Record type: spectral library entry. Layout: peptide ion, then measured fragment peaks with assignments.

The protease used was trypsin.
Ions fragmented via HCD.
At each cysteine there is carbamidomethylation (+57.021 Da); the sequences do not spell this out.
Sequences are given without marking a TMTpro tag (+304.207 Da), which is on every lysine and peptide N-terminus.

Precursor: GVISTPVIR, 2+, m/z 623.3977
productMz:103.039 | height:6
productMz:110.072 | height:6
productMz:158.093 | height:6 | id:y(1)-NH3+
productMz:169.134 | height:9
productMz:175.119 | height:60 | id:y(1)+
productMz:197.129 | height:12
productMz:230.170 | height:13
productMz:271.177 | height:17 | id:y(2)-NH3+
productMz:362.236 | height:13 | id:b(1)+
productMz:363.727 | height:7
productMz:372.733 | height:6
productMz:433.310 | height:8 | id:a(2)+
productMz:461.305 | height:24 | id:b(2)+
productMz:467.298 | height:18 | id:y(4)-NH3+
productMz:484.325 | height:19 | id:y(4)+
productMz:574.389 | height:17 | id:b(3)+
productMz:585.372 | height:6 | id:y(5)+
productMz:601.383 | height:8
productMz:643.411 | height:8 | id:b(4)-H2O+
productMz:661.421 | height:13 | id:b(4)+
productMz:672.404 | height:10 | id:y(6)+
productMz:718.440 | height:6
productMz:744.458 | height:19 | id:b(5)-H2O+
productMz:762.469 | height:26 | id:b(5)+
productMz:785.489 | height:11 | id:y(7)+
productMz:884.557 | height:6 | id:y(8)+
productMz:941.579 | height:7
productMz:958.590 | height:12 | id:b(7)+
productMz:1016.623 | height:15
productMz:1041.624 | height:7
productMz:1044.635 | height:8
productMz:1046.642 | height:8
productMz:1067.627 | height:9
productMz:1070.638 | height:6
productMz:1071.638 | height:11
productMz:1073.644 | height:11
productMz:1084.650 | height:38
productMz:1085.649 | height:87
productMz:1088.661 | height:85
productMz:1090.668 | height:100
Match probability: 0.99

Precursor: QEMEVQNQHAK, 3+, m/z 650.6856
productMz:101.071 | height:19 | id:imm Q
productMz:102.055 | height:10 | id:imm E
productMz:104.053 | height:11 | id:imm M
productMz:110.072 | height:63 | id:imm H
productMz:209.104 | height:7 | id:internal HA
productMz:221.104 | height:6
productMz:226.082 | height:8
productMz:228.134 | height:6 | id:internal VQ
productMz:230.170 | height:15
productMz:233.181 | height:5
productMz:243.109 | height:10 | id:internal QN
productMz:249.098 | height:6
productMz:305.215 | height:13 | id:whole tag
productMz:330.212 | height:23 | id:y(3)++
productMz:385.236 | height:5
productMz:385.727 | height:7 | id:y(4)-NH3++
productMz:388.288 | height:8
productMz:411.703 | height:7
productMz:433.273 | height:21 | id:b(1)+
productMz:451.320 | height:61 | id:y(1)+
productMz:522.358 | height:97 | id:y(2)+
productMz:548.247 | height:6
productMz:562.316 | height:46 | id:b(2)+
productMz:645.009 | height:8 | id:precursor-NH3+++
productMz:659.416 | height:47 | id:y(3)+
productMz:692.338 | height:6
productMz:693.357 | height:35 | id:b(3)+
productMz:770.449 | height:9 | id:y(4)-NH3+
productMz:794.404 | height:12 | id:a(4)+
productMz:822.399 | height:100 | id:b(4)+
productMz:893.474 | height:7 | id:a(5)+
productMz:895.455 | height:6
productMz:896.960 | height:6
productMz:897.461 | height:9
productMz:901.518 | height:10 | id:y(5)+
productMz:921.468 | height:41 | id:b(5)+
productMz:1012.551 | height:6 | id:y(6)-NH3+
productMz:1049.527 | height:18 | id:b(6)+
productMz:1163.571 | height:12 | id:b(7)+
productMz:1291.629 | height:10 | id:b(8)+
Match probability: 0.99